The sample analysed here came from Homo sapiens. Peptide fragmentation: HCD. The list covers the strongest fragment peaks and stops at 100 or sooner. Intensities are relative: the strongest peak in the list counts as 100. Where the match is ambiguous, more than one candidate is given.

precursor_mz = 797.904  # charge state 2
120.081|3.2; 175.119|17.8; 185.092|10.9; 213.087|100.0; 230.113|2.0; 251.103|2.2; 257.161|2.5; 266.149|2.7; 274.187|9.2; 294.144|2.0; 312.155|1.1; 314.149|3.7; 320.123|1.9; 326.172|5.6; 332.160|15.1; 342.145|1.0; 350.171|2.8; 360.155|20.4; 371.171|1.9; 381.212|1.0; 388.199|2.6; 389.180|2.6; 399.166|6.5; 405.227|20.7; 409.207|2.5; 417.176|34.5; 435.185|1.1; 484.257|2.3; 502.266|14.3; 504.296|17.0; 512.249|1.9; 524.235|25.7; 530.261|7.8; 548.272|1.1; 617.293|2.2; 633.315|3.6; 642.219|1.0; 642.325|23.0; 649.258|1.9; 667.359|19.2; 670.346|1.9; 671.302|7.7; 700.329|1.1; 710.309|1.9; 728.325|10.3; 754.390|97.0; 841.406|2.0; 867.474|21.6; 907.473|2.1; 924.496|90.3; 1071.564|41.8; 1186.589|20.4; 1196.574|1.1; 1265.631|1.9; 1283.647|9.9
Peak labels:
120.081 F immonium
175.119 y1
185.092 internal PD-CO
213.087 internal PD
251.103 internal SY
257.161 y2-NH3
274.187 y2
294.144 b3-H2O
312.155 b3
320.123 internal DFG
326.172 internal LPD
332.160 internal SYV-H2O
350.171 internal SYV
360.155 internal PDF
381.212 a4
388.199 y3-NH3
405.227 y3
409.207 b4
417.176 internal PDFG
504.296 y4
524.235 b5
530.261 internal PDFGI
617.293 internal PDFGIS
633.315 y11-H2O(2+)
642.325 y11(2+)
667.359 y5
671.302 b6
700.329 a7
710.309 b7-H2O
728.325 b7
754.390 y6
841.406 b8
867.474 y7
907.473 y8-NH3
924.496 y8
1071.564 y9
1186.589 y10
1265.631 y11-H2O
1283.647 y11
Shortlist:
  [Gln->pyro-Glu]-QSLPDFGISYVMVR: firm, 99%
PTMs: cyclisation to pyroglutamate on the N-terminus
Intensity explained: 93%
Species: Homo sapiens
Precursor neutral mass: 1593.793 Da